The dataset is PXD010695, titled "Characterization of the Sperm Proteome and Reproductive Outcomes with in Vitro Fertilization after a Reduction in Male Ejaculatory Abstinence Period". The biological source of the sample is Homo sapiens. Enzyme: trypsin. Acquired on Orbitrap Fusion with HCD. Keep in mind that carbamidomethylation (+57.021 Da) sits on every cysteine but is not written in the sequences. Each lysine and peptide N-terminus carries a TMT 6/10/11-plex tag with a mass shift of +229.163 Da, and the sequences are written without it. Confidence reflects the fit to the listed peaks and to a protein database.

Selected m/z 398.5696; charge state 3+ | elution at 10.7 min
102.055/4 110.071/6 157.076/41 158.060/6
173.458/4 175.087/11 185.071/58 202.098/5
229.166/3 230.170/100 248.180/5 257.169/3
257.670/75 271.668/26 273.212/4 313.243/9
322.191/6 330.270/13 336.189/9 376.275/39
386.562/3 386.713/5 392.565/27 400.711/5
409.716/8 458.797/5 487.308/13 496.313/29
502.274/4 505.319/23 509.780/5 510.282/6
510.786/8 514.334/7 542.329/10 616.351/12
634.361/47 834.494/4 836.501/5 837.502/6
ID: VGTMAEK - 90%
Elemental formula: C46[13C]8H94N10[15N]2O15S; Share of listed intensity explained: 31%; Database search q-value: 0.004; Residues whose order the peaks leave open: V1-T3, M4-A5
Fragment assignments:
y(1) +K 376.275
y(2) +E 505.319
b(3) +VGT 487.308
p-H2O(3+) 392.565
immonium E 102.055
whole tag 230.170